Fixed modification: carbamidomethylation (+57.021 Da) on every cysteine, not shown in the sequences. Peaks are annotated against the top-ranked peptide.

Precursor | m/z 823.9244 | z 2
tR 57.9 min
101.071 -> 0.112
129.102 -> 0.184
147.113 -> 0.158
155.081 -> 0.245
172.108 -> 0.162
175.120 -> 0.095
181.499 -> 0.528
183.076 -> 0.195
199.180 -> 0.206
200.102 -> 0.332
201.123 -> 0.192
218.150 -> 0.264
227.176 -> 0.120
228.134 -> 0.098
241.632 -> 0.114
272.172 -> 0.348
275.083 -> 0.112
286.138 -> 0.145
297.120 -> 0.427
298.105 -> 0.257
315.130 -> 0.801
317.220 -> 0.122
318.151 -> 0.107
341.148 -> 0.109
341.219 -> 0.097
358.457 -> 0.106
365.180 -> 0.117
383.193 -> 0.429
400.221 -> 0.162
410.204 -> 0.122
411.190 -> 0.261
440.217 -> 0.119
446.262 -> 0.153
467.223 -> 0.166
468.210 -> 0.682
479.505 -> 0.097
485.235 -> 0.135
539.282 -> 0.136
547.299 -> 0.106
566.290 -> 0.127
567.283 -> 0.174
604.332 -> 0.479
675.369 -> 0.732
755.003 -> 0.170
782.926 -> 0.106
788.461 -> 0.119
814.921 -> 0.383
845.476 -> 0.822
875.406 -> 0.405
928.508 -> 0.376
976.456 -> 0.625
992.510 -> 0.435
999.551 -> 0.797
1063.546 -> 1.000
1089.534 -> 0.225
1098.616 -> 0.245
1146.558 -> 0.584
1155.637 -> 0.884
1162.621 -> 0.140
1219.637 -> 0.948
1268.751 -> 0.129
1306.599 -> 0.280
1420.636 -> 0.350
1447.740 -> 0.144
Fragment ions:
101.071,a1
129.102,y1-H2O
147.113,y1
172.108,a2
183.076,b2-NH3
200.102,b2
201.123,y2-NH3
218.150,y2
228.134,int GVA
286.138,int DIG
297.120,b3-H2O
298.105,b3-NH3
315.130,b3
317.220,y3
318.151,int VAM(ox)
410.204,b4-H2O
411.190,b4-NH3
446.262,y4
467.223,b5-H2O
468.210,b5-NH3
485.235,b5
566.290,b6-H2O
567.283,b6-NH3
604.332,y6
675.369,y7
788.461,y8
814.921,precursor-H2O^2+
845.476,y9
928.508,y10-CH4SO
992.510,y10
999.551,y11-CH4SO
1063.546,y11
1098.616,y12-CH4SO
1155.637,y13-CH4SO
1162.621,y12
1219.637,y13
1447.740,y15
Candidates:
- QADIGVAM(ox)GIAGTEVAK	secure
Mods: oxidation on M8
Mass error: -0.2 ppm
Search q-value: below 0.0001
Neutral mass: 1645.834 Da
Residues whose order the peaks leave open: Q1-A2, G12-T13
Further peaks fit a co-eluting peptide: ILNCGLTSCENIPR, charge 2, m/z 823.90; its peaks: y1 175.120, b2 227.176, y2 272.172, b3 341.219, y7 875.406, y8 976.456, y9 1089.534, y10 1146.558, y12 1420.636

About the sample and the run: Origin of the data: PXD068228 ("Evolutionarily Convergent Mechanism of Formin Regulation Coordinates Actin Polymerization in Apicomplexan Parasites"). Material from Toxoplasma gondii ME49 was analysed. The study asks how formin 1 (FRM1) in Toxoplasma gondii is positioned at the parasite apex and regulated during the switch from intracellular replication to motility. Proteins bound to beads, likely co-purifying with FRM1, were identified by mass spectrometry; this revealed a complex with a protein methyltransferase. Sample details: strain: ME49; extract: in-gel tryptic digest. Protein cleavage by trypsin. What were the spectra measured on? Orbitrap Eclipse.